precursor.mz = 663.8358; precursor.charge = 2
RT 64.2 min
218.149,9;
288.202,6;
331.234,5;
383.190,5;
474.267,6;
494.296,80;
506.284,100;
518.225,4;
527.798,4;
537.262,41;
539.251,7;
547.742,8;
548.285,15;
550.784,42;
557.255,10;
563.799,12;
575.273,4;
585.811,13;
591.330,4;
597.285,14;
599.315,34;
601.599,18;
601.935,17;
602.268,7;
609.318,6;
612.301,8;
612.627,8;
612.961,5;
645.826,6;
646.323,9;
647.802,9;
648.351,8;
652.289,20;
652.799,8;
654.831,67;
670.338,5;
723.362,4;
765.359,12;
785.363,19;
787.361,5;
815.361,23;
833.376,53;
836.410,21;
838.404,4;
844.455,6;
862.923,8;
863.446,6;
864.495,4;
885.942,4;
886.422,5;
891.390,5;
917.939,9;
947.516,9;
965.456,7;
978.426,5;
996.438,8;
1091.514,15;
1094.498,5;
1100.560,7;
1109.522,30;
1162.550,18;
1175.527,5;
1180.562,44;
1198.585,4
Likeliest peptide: Q(+0.98)ADFVRDYLAK 98%
Molecular formula: C60H91N15O19 | Monoisotopic mass: 1325.6616 Da | Precursor mass error: -3.4 ppm | Bond coverage: 9 of 10 | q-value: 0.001 | Observed mass: 1325.657 Da | Order not shown by the fragments: V5-R6
Identified fragments: 218.15 [y2], 331.23 [y3], 494.30 [y4], 506.28 [y8(2+)], 548.29 [int. RDYL], 563.80 [y9(2+)], 599.32 [y10(2+)], 609.32 [y5], 654.83 [precursor-18(2+)], 815.36 [b7-18], 833.38 [b7], 864.50 [y7], 978.43 [b8-18], 996.44 [b8], 1091.51 [b9-18], 1109.52 [b9], 1162.55 [b10-18], 1180.56 [b10]

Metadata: Protease for the digest: trypsin. These are CID spectra acquired on LTQ Orbitrap Velos.